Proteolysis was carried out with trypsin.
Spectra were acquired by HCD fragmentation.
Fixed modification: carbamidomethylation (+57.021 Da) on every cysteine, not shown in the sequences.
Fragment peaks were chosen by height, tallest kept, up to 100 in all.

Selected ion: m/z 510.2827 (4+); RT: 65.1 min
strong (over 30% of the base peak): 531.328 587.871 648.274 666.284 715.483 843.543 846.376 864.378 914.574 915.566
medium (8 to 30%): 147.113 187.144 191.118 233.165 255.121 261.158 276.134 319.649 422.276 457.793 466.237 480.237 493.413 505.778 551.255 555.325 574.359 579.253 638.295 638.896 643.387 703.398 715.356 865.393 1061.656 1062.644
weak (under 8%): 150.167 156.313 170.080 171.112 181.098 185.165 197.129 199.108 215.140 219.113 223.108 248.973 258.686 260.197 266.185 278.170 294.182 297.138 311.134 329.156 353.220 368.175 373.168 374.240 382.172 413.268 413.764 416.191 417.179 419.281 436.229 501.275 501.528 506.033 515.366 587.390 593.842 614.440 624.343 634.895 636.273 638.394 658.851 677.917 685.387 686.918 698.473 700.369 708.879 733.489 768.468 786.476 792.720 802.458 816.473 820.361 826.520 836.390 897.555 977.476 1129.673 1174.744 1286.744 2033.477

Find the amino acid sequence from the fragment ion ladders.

Charge 4+ and m/z 510.2827 put the neutral mass of the precursor at 2037.102 Da.

Take water plus a proton (19.018) as the start and read the y series from the C-terminus:
y1 147.113: +128.095 = K
y2 260.197: +113.084 = L/I
y4 515.366: +255.169 = a mass that would fit R + V
y5 614.440: +99.074 = V
y6 715.483: +101.043 = T
y7 843.543: +128.060 = Q
y8 914.574: +71.031 = A
y9 1061.656: +147.082 = F
y10 1174.744: +113.088 = L/I
Going from the last y ion to the whole peptide (MH+): 863.36 = a stretch of undetermined residues

b ions in order from the N-terminus, measured from a proton (1.007):
b? 329.156: +328.149 = a stretch of undetermined residues
b? 416.191: +87.035 = S
b? 579.253: +163.062 = Y
b? 666.284: +87.031 = S
b? 864.378: +198.094 = a mass that would fit P + T
b? 977.476: +113.098 = L/I

Putting the steps together: (328.149 Da)SYS(198.094 Da)LFAQTV(255.169 Da)LK. This is not a full sequence. L = Leu or Ile.

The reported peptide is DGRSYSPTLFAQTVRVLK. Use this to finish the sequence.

328.149: DGR, 328.150 by calculation
198.094: PT, 198.100 by calculation
255.169: RV, 255.170 by calculation
Its calculated mass is 2037.101 Da, and the precursor gives 2037.102.

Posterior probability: 99%
Explained peaks: 666.284 b6 | 531.328 y9 2+ | 715.483 y6 | 914.574 y8 | 587.871 y10 2+ | 843.543 y7 | 648.274 b6-H2O | 846.376 b8-H2O | 864.378 b8 | 579.253 b5 | 457.793 y8 2+ | 147.113 y1 | 551.255 a5 | 1061.656 y9 | 638.295 a6 | 422.276 y7 2+ | 505.778 p-H2O 4+ | 480.237 b9-H2O 2+ | 191.118 internal-FA-CO | 187.144 internal-TL-CO | 515.366 y4 | 181.098 internal-PT-H2O | 329.156 b3 | 506.033 p-NH3 4+ | 614.440 y5 | 977.476 b9 | 638.394 y11 2+ | 686.918 y12 2+ | 382.172 b7 2+ | 416.191 b4 | 1174.744 y10 | 677.917 y12-H2O 2+ | 413.764 y7-NH3 2+ | 826.520 y7-NH3 | 197.129 internal-TL-H2O | 897.555 y8-NH3 | 219.113 internal-FA | 836.390 a8 | 171.112 internal-PT-CO | 215.140 internal-TL | 199.108 internal-PT | 413.268 y7-H2O 2+ | 260.197 y2 | 373.168 b7-H2O 2+
Another precursor seems to contribute: GRLVECLETVLNK, 3+, precursor 510.95. Ions: 261.158 y2 | 374.240 y3 | 555.325 b5 | 574.359 y5 | 703.398 y6 | 715.356 b6